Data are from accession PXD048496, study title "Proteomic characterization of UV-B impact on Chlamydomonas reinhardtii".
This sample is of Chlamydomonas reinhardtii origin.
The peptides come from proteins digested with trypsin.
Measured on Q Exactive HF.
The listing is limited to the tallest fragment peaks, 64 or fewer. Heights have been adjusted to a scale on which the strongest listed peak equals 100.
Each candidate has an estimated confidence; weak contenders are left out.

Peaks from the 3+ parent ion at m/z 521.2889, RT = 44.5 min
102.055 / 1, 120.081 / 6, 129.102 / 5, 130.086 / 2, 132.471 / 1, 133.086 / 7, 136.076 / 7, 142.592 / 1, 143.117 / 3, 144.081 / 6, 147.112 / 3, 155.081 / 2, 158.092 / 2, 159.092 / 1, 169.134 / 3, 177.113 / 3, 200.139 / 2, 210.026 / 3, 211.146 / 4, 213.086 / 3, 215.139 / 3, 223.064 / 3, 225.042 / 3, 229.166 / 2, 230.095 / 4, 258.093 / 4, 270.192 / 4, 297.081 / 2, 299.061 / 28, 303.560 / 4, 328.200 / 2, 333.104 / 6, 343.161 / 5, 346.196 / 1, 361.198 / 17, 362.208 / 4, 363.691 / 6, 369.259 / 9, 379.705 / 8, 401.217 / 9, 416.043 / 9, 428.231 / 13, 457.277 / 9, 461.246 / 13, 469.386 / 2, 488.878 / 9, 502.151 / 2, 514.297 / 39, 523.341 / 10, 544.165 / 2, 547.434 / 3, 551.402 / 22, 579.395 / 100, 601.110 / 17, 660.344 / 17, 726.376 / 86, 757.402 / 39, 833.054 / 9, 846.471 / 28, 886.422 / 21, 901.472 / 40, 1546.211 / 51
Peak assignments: 579.40 b5, 726.38 y6, 514.30 y4, 551.40 a5, 369.26 b3, 401.22 y3, 363.69 y6^2, 270.19 b2, 158.09 y1-NH3, 102.06 imm E
Putative peptide: LRVPLPC(+57.02)PDLPER, 0.99
Modifications: carbamidomethylation on C7; Formula: C69H116N20O19S; Precursor mass error: +0.2 ppm; Bond coverage: 6 of 12; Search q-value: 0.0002; Species: Chlamydomonas reinhardtii; Precursor neutral mass: 1560.845 Da; Stretches of unproven order: L1-R2, P4-L5, P6-C7, P8-D9, P11-R13